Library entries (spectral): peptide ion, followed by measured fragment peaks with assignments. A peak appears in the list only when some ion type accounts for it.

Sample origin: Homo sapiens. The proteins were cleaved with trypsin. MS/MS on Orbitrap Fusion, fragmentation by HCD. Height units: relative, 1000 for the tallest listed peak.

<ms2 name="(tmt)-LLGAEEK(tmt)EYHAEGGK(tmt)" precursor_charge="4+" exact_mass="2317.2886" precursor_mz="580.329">
<MZ>136.075 230.169 315.258 343.255 376.274 433.291 490.319 600.369 600.873 619.356 664.893 690.396 713.444 746.427</MZ>
<I>302 1000 101 218 351 80 192 154 170 246 431 350 97 387</I>
<label>"immonium Y" "intact tag" "a1" "b1" "y1" "y2" "y3" "b7 2+" "b7 2+ 13C" "y4" "b8 2+" "y5" "b5" "b9 2+"</label>
</ms2>
Reliability: high

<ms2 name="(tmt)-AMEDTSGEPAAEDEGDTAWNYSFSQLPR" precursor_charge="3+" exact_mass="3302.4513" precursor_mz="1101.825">
<MZ>120.081 136.075 141.102 158.093 159.091 169.096 175.119 217.080 230.169 245.075 272.170 273.211 301.129 301.207 316.114 369.178 385.255 432.247 484.199 600.348 676.313 747.418 777.362 834.443 864.401 921.415 997.499 1022.466 1050.458 1111.566 1218.529 1297.626 1368.653 1469.699 1470.716</MZ>
<I>183 113 112 98 239 189 331 87 1000 88 485 86 74 79 101 129 180 87 157 148 377 104 142 244 107 184 240 306 982 153 211 293 177 105 151</I>
<label>"immonium F" "immonium Y" "int. PA-CO" "y1-NH3" "immonium W" "int. PA" "y1" "int. DT" "intact tag" "int. ED" "y2" "a1" "int. WN" "b1" "int. AED" "int. EPAA" "y3" "b2" "int. PAAED" "y5" "b4" "y6" "b5" "y7" "b6" "b7" "y8" "a8" "b8" "y9" "b10" "y10" "y11" "y12" "y12 13C"</label>
</ms2>
Reliability: high

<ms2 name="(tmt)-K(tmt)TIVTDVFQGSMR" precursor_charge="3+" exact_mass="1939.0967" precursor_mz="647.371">
<MZ>120.080 158.093 175.118 230.169 289.134 294.220 344.741 401.283 450.217 450.820 501.348 558.853 578.277 587.429 608.389 641.705 681.931 688.489 725.341 824.407 939.438 1040.478 1116.701 1139.567 1252.651</MZ>
<I>335 108 392 909 97 68 330 429 120 211 52 1000 111 73 253 50 99 56 226 374 95 237 93 257 67</I>
<label>"immonium F" "y1-NH3" "y1" "intact tag" "y2-NH3" "b1 2+" "b2 2+" "b3 2+" "y4" "b4 2+" "b5 2+" "b6 2+" "y5" "b1" "b7 2+" "precursor-NH3 3+" "b8 2+" "b2" "y6" "y7" "y8" "y9" "b6" "y10" "y11"</label>
</ms2>
Reliability: high

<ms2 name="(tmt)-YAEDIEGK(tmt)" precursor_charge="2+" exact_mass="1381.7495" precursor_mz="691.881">
<MZ>136.075 230.169 365.236 376.274 393.232 433.296 436.272 464.270 562.337 565.311 593.312 675.419 708.336 790.445 793.422 821.421 919.485 950.467</MZ>
<I>93 1000 119 155 230 248 34 89 190 51 120 191 414 106 47 82 48 99</I>
<label>"immonium Y" "intact tag" "a1" "y1" "b1" "y2" "a2" "b2" "y3" "a3" "b3" "y4" "b4" "y5" "a5" "b5" "y6" "b6"</label>
</ms2>
Reliability: high

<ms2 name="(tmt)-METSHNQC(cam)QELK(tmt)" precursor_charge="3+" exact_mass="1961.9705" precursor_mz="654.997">
<MZ>133.043 197.104 225.097 230.170 243.111 252.109 289.096 333.213 361.210 376.275 399.193 408.200 462.257 465.221 489.359 490.252 520.739 529.250 563.306 573.286 591.300 600.396 600.752 609.264 618.401 650.336 660.323 678.332 728.446 729.437 746.461 787.397 797.379 815.389 889.462 906.491 929.430 1017.524 1034.548 1057.498 1148.592</MZ>
<I>67 42 56 592 73 90 64 43 80 661 144 308 45 490 529 237 86 234 63 46 313 92 43 71 407 186 272 1000 59 206 266 175 44 196 61 312 107 110 93 40 64</I>
<label>"immonium C(cam)" "int. SH-CO" "int. SH" "intact tag" "int. NQ" "int. HN" "int. QC(cam)" "a1" "b1" "y1" "b5-H2O 2+" "b5 2+" "a2" "b6 2+" "y2" "b2" "b7-NH3 2+" "b7 2+" "a3" "b3-H2O" "b3" "y3-H2O" "b8-NH3 2+" "b8 2+" "y3" "a4" "b4-H2O" "b4" "y4-H2O" "y4-NH3" "y4" "a5" "b5-H2O" "b5" "y5-NH3" "y5" "b6" "y6-NH3" "y6" "b7" "y7"</label>
</ms2>
Reliability: high